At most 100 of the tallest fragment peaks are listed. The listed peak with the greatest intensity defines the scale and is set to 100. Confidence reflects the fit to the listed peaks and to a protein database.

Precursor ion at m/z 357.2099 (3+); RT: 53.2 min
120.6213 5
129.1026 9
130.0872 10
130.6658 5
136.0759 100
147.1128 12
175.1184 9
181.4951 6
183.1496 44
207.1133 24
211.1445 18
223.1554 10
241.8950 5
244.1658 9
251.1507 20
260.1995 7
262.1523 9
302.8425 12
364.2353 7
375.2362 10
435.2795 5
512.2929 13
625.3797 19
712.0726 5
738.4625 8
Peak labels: 136.08 -> imm(Y) | 175.12 -> y1 | 183.15 -> int. PL-28 | 207.11 -> a2 | 211.14 -> int. PL | 223.16 -> int. LH-28 | 251.15 -> int. LH | 262.15 -> y2 | 364.24 -> int. LLH | 375.24 -> y3 | 512.29 -> y4 | 625.38 -> y5 | 738.46 -> y6
Possible identities:
1) AYPLLHLSR, near certain, 99%
Modifications: none; Mass error: -0.1 ppm; Explained intensity: 76%; Cleavages seen: 6 of 8; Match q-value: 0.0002; Measured neutral mass: 1068.608 Da; Order not shown by the fragments: A1-P3

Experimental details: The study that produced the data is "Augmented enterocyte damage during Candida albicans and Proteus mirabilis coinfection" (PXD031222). Organisms in this study: Candida albicans and Proteus mirabilis HI4320. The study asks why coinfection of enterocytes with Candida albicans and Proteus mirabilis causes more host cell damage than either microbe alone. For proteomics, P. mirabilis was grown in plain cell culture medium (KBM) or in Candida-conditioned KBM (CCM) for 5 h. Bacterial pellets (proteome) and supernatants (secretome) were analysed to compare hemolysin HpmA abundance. The sample: strain: HI4320; medium: KBM cell culture medium; treatment: none (unconditioned medium); time: 5 h. Digestion was done with trypsin. Analysis was carried out on Q Exactive HF.